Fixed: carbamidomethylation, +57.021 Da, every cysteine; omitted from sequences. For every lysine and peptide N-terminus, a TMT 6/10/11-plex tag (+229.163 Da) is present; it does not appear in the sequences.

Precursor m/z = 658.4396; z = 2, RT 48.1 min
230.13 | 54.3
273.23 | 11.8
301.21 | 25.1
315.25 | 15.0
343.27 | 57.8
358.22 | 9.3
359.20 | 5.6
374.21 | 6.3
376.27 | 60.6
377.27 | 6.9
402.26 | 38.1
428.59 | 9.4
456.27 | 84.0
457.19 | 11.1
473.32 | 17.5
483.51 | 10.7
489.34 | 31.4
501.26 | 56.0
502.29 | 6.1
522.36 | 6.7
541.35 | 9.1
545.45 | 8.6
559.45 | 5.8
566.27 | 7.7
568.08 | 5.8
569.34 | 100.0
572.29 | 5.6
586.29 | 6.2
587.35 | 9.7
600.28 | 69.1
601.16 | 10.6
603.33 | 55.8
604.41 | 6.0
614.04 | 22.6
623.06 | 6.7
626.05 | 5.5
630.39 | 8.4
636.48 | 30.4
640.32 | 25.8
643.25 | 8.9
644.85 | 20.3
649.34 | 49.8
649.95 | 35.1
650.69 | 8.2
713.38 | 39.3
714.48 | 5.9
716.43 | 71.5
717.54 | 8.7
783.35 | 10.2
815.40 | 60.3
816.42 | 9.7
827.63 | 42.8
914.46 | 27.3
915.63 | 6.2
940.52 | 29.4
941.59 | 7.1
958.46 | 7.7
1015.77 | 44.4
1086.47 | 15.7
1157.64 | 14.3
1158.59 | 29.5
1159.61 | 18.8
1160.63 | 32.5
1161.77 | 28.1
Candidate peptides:
1. ATVVLNIK (0.99)
Elemental formula: C55[13C]8H112N12[15N]2O15 | Precursor error: +0.4 ppm | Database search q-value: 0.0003 | Neutral mass: 1314.865 Da | Order not fixed by the main ion series: none
Matched peaks:
230.13 | 54.3 ?
273.23 | 11.8 a1
301.21 | 25.1 b1
315.25 | 15.0 ?
343.27 | 57.8 ?
358.22 | 9.3 y1-H2O
359.20 | 5.6 ?
374.21 | 6.3 a2
376.27 | 60.6 y1
377.27 | 6.9 y1 13C
402.26 | 38.1 b2
428.59 | 9.4 ?
456.27 | 84.0 ?
457.19 | 11.1 ?
473.32 | 17.5 a3
483.51 | 10.7 ?
489.34 | 31.4 y2
501.26 | 56.0 b3
502.29 | 6.1 b3 13C
522.36 | 6.7 ?
541.35 | 9.1 ?
545.45 | 8.6 ?
559.45 | 5.8 ?
566.27 | 7.7 ?
568.08 | 5.8 ?
569.34 | 100.0 ?
572.29 | 5.6 a4
586.29 | 6.2 y3-NH3
587.35 | 9.7 ?
600.28 | 69.1 b4
601.16 | 10.6 b4 13C
603.33 | 55.8 y3
604.41 | 6.0 y3 13C
614.04 | 22.6 ?
623.06 | 6.7 ?
626.05 | 5.5 ?
630.39 | 8.4 ?
636.48 | 30.4 ?
640.32 | 25.8 ?
643.25 | 8.9 ?
644.85 | 20.3 ?
649.34 | 49.8 precursor-H2O²⁺
649.95 | 35.1 ?
650.69 | 8.2 ?
713.38 | 39.3 b5
714.48 | 5.9 b5 13C
716.43 | 71.5 y4
717.54 | 8.7 y4 13C
783.35 | 10.2 ?
815.40 | 60.3 y5
816.42 | 9.7 y5 13C
827.63 | 42.8 b6
914.46 | 27.3 y6
915.63 | 6.2 y6 13C
940.52 | 29.4 b7
941.59 | 7.1 b7 13C
958.46 | 7.7 ?
1015.77 | 44.4 y7
1086.47 | 15.7 ?
1157.64 | 14.3 ?
1158.59 | 29.5 ?
1159.61 | 18.8 ?
1160.63 | 32.5 ?
1161.77 | 28.1 ?

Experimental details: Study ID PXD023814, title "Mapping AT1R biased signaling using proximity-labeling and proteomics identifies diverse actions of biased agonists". Source species: Homo sapiens. The sample: material: cells (streptavidin-enriched proximity-labeled proteins); genotype: doxycycline-inducible AT1R-APEX overexpression; extract: biotin-streptavidin enrichment; method: TMT multiplexed labeling, Orbitrap. Proteins were digested with trypsin. MS2 fragmentation method: CID. Fragment tolerance: 0.5 m/z.